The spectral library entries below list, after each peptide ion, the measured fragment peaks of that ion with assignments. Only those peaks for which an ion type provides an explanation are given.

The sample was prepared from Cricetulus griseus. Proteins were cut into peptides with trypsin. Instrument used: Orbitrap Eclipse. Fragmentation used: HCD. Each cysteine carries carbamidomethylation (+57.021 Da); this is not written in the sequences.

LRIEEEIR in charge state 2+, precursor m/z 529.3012
158.091: 19 <y1-NH3>,
175.118: 75 <y1>,
253.165: 34 <b2-NH3>,
288.202: 97 <y2>,
512.309: 21 <b4>,
520.798: 25 <parent-NH3(2+)>,
675.319: 20 <y5>,
770.402: 100 <b6>,
788.418: 44 <y6>,
883.474: 21 <b7>
Match confidence: near certain, 99%

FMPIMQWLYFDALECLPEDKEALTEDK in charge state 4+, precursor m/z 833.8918
251.121: 64 <a2>,
263.101: 22 <FD internal>,
279.115: 15 <b2>,
470.240: 23 <PIMQ internal>,
492.229: 16 <y4>,
637.804: 42 <y11(2+)>,
656.319: 29 <PIMQW internal>,
748.355: 16 <b6>,
769.405: 32 <PIMQWL internal>,
774.362: 36 <y13(2+)>,
829.873: 15 <y14-H2O(2+)>,
838.890: 31 <y14(2+)>,
895.431: 24 <y15(2+)>,
930.951: 21 <y16(2+)>,
931.451: 28 <y16(2+) 13C>,
933.483: 24 <y8>,
988.461: 46 <y17(2+)>,
988.964: 61 <y17(2+) 13C>,
1047.499: 18 <b8>,
1048.510: 19 <y9>,
1061.999: 43 <y18(2+)>,
1143.525: 51 <y19(2+)>,
1274.602: 100 <y11>,
1547.730: 16 <y13>
Match confidence: near certain, 99%

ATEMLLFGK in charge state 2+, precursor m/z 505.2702
120.080: 33 <immonium F>,
129.102: 52 <y1-H2O>,
145.096: 100 <a2>,
147.112: 32 <y1>,
155.080: 46 <b2-H2O>,
173.092: 58 <b2>,
199.180: 56 <LL-CO internal>,
203.102: 23 <TE-CO internal>,
204.133: 66 <y2>,
227.175: 22 <LL internal>,
231.098: 22 <TE internal>,
245.130: 29 <ML internal>,
284.123: 30 <b3-H2O>,
302.135: 19 <b3>,
351.202: 93 <y3>,
374.174: 19 <EML internal>,
464.285: 55 <y4>,
487.256: 21 <EMLL internal>,
496.764: 16 <parent-NH3(2+)>,
577.372: 38 <y5>,
708.407: 85 <y6>,
837.450: 86 <y7>
Match confidence: near certain, 99%

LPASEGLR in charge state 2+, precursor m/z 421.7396
141.102: 8 <PA-CO internal>,
169.097: 12 <PA internal>,
175.119: 18 <y1>,
183.149: 10 <a2>,
211.143: 5 <b2>,
345.222: 5 <y3>,
365.197: 100 <y7(2+)>,
474.267: 5 <y4>,
561.299: 23 <y5>,
632.334: 33 <y6>,
729.385: 24 <y7>
Match confidence: near certain, 99%

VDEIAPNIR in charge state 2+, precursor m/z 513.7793
141.102: 6 <AP-CO internal>,
169.097: 17 <AP internal>,
175.119: 19 <y1>,
187.107: 22 <a2>,
215.102: 53 <b2>,
217.081: 6 <DE-CO internal>,
245.076: 20 <DE internal>,
250.153: 10 <y4(2+)>,
344.144: 41 <b3>,
358.161: 7 <DEI internal>,
499.297: 70 <y4>,
570.334: 100 <y5>,
683.418: 43 <y6>,
812.459: 40 <y7>,
927.485: 41 <y8>
Match confidence: near certain, 99%